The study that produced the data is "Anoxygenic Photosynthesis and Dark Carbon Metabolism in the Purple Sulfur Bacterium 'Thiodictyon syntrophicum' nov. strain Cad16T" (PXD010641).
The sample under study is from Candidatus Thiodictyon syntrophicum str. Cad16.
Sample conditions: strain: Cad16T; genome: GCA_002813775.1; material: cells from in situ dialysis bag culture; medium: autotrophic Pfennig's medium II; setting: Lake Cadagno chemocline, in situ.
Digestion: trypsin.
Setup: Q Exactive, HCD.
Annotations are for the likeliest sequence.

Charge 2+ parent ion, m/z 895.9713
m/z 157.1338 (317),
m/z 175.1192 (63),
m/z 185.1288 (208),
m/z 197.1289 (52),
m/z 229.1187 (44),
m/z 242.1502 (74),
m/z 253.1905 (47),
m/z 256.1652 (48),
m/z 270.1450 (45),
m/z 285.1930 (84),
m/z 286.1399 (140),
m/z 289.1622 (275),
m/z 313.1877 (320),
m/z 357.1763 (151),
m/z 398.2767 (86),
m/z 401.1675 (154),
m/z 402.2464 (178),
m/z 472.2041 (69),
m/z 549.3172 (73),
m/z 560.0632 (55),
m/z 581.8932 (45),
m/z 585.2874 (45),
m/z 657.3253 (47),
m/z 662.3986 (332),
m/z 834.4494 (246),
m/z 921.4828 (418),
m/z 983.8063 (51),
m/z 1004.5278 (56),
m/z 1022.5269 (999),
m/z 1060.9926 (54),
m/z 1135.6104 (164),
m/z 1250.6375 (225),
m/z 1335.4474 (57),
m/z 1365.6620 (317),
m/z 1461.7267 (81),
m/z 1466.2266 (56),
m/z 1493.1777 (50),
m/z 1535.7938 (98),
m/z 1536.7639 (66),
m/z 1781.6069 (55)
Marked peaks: y(1)+ (175.1192); y(3)+ (289.1622); y(4)+ (402.2464); y(5)+ (549.3172); y(6)+ (662.3986); y(8)+ (834.4494); y(9)+ (921.4828); y(10)+ (1022.5269); y(11)+ (1135.6104); y(12)+ (1250.6375); y(13)+ (1365.6620); b(2)+ (185.1288); b(3)+ (256.1652); b(4)+ (313.1877); y(14)-NH3+ (1461.7267); a(2)+ (157.1338); a(4)+ (285.1930); LD internal (229.1187); IAG internal (242.1502); GLD internal (286.1399); AGLD internal (357.1763); GLDD internal (401.1675)
Sequences that fit:
* AIAGLDDITSGDLFIGGR | 99%
Calculated mass: 1789.9210 Da
Error: +3.9 ppm
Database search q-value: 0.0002
Source protein: ABC transporter (THSYN_00285, A0A2K8U1U0)
Protein positions: 51-68
Measured neutral mass: 1789.928 Da